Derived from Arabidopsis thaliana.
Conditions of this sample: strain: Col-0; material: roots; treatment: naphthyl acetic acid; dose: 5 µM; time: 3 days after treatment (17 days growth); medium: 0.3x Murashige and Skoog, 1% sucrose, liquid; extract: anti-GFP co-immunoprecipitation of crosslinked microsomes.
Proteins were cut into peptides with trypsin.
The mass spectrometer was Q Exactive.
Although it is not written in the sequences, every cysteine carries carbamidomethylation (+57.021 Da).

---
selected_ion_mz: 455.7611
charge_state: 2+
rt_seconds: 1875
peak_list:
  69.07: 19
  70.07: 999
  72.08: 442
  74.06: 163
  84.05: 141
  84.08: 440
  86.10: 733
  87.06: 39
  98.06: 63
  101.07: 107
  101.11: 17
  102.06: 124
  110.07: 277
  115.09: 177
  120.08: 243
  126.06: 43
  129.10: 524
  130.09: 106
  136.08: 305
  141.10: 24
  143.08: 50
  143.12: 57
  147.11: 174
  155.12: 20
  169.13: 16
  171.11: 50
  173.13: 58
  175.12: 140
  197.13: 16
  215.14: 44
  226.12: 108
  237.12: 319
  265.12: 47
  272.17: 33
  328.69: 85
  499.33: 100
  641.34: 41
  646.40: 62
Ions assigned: 70.07 immonium P; 72.08 immonium V; 74.06 a(1); 84.08 immonium K-NH3; 101.11 immonium K; 120.08 immonium F; 129.10 y(1)-H2O; 130.09 y(1)-NH3; 136.08 immonium Y; 147.11 y(1); 169.13 int(PV-CO); 197.13 int(PV); 237.12 a(2); 265.12 b(2); 499.33 y(4); 646.40 y(5)
Leading candidate: TYFPVRK (85%)
Mods: none
Backbone bonds with an ion: 3 of 6
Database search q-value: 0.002
Measured neutral mass: 909.508 Da
Order not fixed by the main ion series: T1-Y2, P4-R6